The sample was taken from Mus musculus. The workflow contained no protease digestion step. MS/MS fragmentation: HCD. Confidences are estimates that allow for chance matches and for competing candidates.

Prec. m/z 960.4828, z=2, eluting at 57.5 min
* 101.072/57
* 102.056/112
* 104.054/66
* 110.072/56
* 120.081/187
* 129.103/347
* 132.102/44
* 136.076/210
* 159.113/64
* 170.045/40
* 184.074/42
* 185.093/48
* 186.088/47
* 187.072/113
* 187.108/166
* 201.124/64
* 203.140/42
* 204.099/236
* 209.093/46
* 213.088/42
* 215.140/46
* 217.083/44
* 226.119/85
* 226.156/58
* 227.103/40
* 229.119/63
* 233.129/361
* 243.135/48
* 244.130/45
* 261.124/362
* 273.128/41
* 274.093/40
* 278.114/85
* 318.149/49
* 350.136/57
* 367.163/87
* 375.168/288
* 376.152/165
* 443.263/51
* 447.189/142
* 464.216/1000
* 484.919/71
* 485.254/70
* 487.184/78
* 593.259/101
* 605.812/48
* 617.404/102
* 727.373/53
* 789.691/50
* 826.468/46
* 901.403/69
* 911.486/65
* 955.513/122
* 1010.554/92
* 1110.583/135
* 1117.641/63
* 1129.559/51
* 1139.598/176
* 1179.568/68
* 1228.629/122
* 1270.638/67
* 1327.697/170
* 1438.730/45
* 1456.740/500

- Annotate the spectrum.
  204.099: y2
367.163: y3
464.216: y4
593.259: y5
187.108: b2
318.149: b3
1129.559: b11
1228.629: b12
1327.697: b13
1456.740: b14
186.088: y2-H2O
187.072: y2-NH3
350.136: y3-NH3
447.189: y4-NH3
605.812: b12-H2O^2
1438.730: b14-H2O
159.113: a2
185.093: internal PS
201.124: internal TV
209.093: internal EP-H2O
217.083: internal DT
226.156: internal PK
227.103: internal EP
229.119: internal VE
233.129: internal PY-CO
261.124: internal PY
278.114: internal YN
375.168: internal PYN
102.056: immonium E
104.054: immonium M
136.076: immonium Y

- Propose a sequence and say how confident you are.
  SVMPSPKVSDTVVEPYNA 0.99

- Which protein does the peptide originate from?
  Tubulin beta-6 chain (Tubb6, Q922F4), residues 168 to 185 (other genes whose proteins hold it: 3).